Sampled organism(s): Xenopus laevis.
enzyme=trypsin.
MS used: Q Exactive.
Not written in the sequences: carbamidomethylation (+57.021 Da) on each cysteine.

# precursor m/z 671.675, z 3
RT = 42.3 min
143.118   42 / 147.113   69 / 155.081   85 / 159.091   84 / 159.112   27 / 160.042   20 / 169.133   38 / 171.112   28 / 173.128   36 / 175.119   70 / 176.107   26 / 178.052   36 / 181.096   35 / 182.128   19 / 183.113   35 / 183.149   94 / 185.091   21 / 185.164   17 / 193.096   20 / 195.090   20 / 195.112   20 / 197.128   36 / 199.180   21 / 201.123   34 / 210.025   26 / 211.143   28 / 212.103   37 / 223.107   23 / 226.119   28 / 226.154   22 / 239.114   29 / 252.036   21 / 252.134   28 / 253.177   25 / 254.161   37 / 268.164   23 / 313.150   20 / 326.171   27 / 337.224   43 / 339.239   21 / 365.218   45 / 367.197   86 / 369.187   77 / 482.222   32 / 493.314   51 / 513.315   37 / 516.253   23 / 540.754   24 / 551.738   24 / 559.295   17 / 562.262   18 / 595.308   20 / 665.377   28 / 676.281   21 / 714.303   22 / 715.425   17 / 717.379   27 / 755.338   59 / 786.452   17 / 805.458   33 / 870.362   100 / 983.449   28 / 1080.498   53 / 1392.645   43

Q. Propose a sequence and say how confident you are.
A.
  GAPGPLKPTNPLDCLDGYK [confident]

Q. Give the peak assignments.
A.
* 147.113 = y1
* 226.119 = b3
* 252.134 = int PGP
* 268.164 = int GPL
* 313.150 = int PTN
* 326.171 = int PLD
* 339.239 = int PLK
* 365.218 = int PGPL
* 367.197 = y3
* 482.222 = y4
* 493.314 = int PGPLK
* 540.754 = y9^2
* 595.308 = y5
* 755.338 = y6
* 870.362 = y7
* 983.449 = y8
* 1080.498 = y9
* 1392.645 = y12

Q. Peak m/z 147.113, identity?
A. m/z 147.113 is due to y1, that is, the last residue (K), charge 1+.